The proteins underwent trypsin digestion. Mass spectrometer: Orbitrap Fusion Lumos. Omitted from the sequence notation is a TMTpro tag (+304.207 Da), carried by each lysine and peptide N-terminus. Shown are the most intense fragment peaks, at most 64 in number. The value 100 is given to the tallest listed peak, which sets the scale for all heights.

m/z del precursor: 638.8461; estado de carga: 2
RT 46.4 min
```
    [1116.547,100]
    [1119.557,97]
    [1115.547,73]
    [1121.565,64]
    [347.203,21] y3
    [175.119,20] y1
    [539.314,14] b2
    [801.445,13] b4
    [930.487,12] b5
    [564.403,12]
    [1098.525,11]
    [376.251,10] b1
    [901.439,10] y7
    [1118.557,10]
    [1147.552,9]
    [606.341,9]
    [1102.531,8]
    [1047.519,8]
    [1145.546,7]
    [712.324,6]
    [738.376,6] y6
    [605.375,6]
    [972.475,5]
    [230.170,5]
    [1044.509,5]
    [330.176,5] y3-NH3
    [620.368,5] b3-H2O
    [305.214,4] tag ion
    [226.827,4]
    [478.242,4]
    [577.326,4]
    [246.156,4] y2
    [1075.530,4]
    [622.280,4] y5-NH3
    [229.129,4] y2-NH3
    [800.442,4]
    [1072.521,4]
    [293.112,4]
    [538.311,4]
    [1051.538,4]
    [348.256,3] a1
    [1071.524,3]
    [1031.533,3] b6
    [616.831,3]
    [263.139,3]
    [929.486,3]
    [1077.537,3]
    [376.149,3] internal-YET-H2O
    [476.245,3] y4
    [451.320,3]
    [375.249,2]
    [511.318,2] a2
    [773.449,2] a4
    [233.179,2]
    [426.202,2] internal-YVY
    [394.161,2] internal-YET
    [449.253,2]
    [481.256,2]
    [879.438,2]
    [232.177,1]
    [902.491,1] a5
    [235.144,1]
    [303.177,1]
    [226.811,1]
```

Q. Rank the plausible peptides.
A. AYVYETAR
P(correct): 99%

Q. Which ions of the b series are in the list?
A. b1, b2, b4, b5 and b6.

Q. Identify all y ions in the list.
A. y1, y2, y3, y4, y6 and y7.

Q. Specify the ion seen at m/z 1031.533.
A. The ion b6 accounts for m/z 1031.533: the first 6 residues (AYVYET), charge 1+.

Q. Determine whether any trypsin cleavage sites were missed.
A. Zero.